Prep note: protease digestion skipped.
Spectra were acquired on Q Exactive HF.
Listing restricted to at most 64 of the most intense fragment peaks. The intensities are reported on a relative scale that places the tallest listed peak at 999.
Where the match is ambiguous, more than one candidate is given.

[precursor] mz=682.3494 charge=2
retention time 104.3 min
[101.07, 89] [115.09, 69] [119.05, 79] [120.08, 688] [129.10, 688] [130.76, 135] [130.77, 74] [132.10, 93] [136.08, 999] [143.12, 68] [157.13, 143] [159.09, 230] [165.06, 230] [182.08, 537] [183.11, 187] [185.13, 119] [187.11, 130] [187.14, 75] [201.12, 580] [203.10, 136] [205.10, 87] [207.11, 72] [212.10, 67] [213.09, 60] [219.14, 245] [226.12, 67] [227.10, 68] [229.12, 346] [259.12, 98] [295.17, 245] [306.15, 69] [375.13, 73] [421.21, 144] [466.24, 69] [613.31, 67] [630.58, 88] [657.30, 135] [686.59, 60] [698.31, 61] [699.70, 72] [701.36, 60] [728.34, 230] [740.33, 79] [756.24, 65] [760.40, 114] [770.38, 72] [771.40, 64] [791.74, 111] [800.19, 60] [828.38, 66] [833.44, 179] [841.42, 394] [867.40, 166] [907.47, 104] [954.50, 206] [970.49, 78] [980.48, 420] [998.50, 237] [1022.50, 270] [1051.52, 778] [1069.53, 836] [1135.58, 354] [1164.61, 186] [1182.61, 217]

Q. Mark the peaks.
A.
- 120.08: imm(F)
- 136.08: imm(Y)
- 157.13: int(LA-CO)
- 182.08: y1+
- 185.13: int(LA)
- 201.12: a2+
- 229.12: b2+
- 295.17: y2+
- 760.40: y7+
- 828.38: b7+
- 867.40: b8-H2O+
- 907.47: y8+
- 980.48: b9-H2O+
- 998.50: b9+
- 1022.50: y9+
- 1051.52: b10-H2O+
- 1069.53: b10+
- 1135.58: y10+
- 1164.61: b11-H2O+
- 1182.61: b11+

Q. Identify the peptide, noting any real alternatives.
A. {"EVIDFSHGLALY": "99%"}